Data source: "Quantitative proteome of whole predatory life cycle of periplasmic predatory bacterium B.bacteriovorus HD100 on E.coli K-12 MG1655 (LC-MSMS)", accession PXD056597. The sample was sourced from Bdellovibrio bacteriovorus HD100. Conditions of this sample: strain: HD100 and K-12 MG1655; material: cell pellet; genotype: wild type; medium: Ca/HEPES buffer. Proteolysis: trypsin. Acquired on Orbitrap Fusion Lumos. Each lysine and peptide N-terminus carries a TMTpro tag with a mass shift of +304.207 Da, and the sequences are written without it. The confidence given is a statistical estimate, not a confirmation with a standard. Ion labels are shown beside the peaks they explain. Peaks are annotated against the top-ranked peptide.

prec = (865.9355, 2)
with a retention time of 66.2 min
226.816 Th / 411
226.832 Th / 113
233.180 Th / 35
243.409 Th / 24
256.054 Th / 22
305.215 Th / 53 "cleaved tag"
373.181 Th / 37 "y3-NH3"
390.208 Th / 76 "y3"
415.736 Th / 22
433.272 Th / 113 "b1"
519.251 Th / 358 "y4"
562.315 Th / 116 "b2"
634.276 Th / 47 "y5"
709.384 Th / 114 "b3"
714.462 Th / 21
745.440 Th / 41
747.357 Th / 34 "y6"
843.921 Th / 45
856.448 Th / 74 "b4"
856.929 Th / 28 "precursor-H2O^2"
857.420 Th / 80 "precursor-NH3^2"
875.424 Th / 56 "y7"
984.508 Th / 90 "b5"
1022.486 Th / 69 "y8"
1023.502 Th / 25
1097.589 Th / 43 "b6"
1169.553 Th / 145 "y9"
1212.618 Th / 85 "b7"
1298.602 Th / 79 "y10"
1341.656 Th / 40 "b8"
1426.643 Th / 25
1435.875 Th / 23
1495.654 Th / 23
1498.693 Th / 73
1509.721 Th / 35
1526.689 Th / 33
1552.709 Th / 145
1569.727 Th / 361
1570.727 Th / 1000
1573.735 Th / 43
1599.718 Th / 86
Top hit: QEFFQIDENTR
Confidence: 99%
Modified residues: only the fixed ones; Matched intensity: 40%; Cleavages seen: 8 of 10; Taxon: Bdellovibrio bacteriovorus; Stretches of unproven order: N9-R11